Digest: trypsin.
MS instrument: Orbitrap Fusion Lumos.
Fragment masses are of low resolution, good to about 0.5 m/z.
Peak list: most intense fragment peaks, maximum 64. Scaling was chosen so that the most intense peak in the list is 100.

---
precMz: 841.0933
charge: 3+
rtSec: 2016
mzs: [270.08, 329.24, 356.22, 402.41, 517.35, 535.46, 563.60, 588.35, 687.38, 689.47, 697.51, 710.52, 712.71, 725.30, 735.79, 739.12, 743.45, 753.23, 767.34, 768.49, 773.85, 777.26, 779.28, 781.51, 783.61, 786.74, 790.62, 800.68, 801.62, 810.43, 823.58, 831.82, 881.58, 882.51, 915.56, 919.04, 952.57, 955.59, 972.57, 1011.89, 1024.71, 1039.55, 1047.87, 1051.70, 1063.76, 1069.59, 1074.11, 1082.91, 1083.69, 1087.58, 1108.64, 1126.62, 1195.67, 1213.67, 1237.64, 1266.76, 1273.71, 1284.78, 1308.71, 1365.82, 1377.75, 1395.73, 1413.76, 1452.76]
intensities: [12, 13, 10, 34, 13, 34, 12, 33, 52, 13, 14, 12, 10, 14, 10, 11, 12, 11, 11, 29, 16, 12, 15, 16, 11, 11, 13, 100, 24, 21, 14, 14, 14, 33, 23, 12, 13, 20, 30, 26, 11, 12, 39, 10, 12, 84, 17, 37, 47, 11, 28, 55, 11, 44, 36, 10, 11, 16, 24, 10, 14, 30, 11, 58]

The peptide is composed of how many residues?
A total of 26 residues.

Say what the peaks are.
y4 402.41, y5 +D 517.35, y6 +A 588.35, y7 +V 687.38, y8 +L 800.68, y9 +D 915.56, y10 +G 972.57, y11 +P 1069.59, y11(2+) 535.46, y12 +G 1126.62, y13 +S 1213.67, y14 +A 1284.78, y15 +E 1413.76, y21(2+) 1047.87, y22(2+) +A 1082.91, y24(3+) +GL 779.28, b8 768.49, b9 +N 882.51, b12 +PEE 1237.64, b13 +A 1308.71, b14 +S 1395.73, b15 +G 1452.76, y13-H2O 1195.67, y22-H2O(2+) 1074.11, b14-H2O 1377.75, b14-H2O(2+) 689.47, a4 329.24, y19(2+) or y10-NH3 955.59, b11 or y12-H2O 1108.64, y8+i 801.62

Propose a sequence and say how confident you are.
ADGLAALRNPEEASGPGDLVADGGLR
ID confidence: 0.99
Alternative assignments: none found

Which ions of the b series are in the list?
b8, b9, b12, b13, b14 and b15.

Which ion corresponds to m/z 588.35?
The peak at m/z 588.35 comes from y6, that is, the last 6 residues (ADGGLR), charge 1+.